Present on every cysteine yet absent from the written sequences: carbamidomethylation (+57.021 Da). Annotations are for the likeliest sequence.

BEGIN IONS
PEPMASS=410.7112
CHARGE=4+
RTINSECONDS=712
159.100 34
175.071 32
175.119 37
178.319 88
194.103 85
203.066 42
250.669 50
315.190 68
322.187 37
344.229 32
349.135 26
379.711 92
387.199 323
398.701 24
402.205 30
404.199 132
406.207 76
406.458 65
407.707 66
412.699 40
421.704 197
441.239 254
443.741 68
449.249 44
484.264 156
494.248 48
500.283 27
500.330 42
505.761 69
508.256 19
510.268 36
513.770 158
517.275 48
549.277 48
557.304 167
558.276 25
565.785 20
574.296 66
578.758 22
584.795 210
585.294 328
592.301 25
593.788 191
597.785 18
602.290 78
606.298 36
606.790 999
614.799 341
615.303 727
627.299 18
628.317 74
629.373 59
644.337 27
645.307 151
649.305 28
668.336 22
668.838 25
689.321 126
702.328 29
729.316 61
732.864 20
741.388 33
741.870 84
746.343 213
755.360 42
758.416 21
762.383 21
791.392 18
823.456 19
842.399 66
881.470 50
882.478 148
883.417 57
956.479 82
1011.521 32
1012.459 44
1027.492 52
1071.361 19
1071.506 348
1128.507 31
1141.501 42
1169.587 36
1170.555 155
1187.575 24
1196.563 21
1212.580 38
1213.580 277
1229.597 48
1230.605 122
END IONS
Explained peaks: y1 = 175.119 | y2 = 322.187 | y4 = 510.268 | z1 = 159.100 | z4 = 494.248 | z6 = 755.360 | z7 = 883.417 | z8 = 1012.459 | z9 = 1141.501 | z10(2+) = 649.305 | z12(3+) = 508.256 | b6 = 741.388 | b9(2+) = 565.785 | c3 = 344.229 | c4 = 500.330 | c4(2+) = 250.669 | c5 = 629.373 | c5(2+) = 315.190 | c6 = 758.416 | c6(2+) = 379.711 | c7(2+) = 443.741 | c8(2+) = 517.275 | c9(2+) = 574.296 | c11(2+) = 668.336 | c12(2+) = 741.870 | y5-H2O = 606.298 | parent-H2O(4+) = 406.207 | parent-NH3(4+) = 406.458 | c11(2+) 13C = 668.838
Candidate: TKPREEQFNSTFR
ID confidence: 99%
Alternative assignments: none
PTMs: none | Bond coverage: 10 of 12 | From protein: Immunoglobulin heavy constant gamma 2 (IGHG2, P01859) | Species: Homo sapiens | Observed mass: 1638.816 Da

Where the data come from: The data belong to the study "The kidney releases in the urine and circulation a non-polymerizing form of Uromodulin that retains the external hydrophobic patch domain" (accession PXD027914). The analysed material came from Homo sapiens. Digest: trypsin. Fragmentation by EThcD.